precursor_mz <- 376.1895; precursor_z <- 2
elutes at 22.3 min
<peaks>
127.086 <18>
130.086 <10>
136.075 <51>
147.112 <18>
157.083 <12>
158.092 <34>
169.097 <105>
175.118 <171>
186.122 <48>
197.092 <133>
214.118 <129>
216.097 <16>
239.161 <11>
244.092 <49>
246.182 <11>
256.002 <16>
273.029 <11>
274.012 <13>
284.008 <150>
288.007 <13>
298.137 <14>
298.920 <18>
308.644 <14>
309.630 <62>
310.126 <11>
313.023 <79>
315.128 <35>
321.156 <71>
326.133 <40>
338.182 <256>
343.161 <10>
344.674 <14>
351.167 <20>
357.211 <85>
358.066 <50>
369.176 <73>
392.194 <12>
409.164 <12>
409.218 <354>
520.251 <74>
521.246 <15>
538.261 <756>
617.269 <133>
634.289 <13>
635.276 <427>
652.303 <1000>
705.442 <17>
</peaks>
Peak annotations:
175.118 → y1
338.182 → y2
409.218 → y3
538.261 → y4
652.303 → y5
214.118 → b2
343.161 → b3
158.092 → y1-NH3
321.156 → y2-NH3
392.194 → y3-NH3
520.251 → y4-H2O
634.289 → y5-H2O
635.276 → y5-NH3
197.092 → b2-NH3
326.133 → b3-NH3
186.122 → a2
216.097 → internal NE-CO
244.092 → internal NE
315.128 → internal NEA
136.075 → imm Y
Sequence: VNEAYR
Confidence in the match: firm
Mods: none; Formula: C32H50N10O11; Precursor mass error: -2.1 ppm; Taxon: Homo sapiens; Measured neutral mass: 750.364 Da; Residues the ladder does not order: none

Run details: The sample was obtained from Homo sapiens. Proteolytic enzyme: trypsin. Precursors were fragmented using HCD.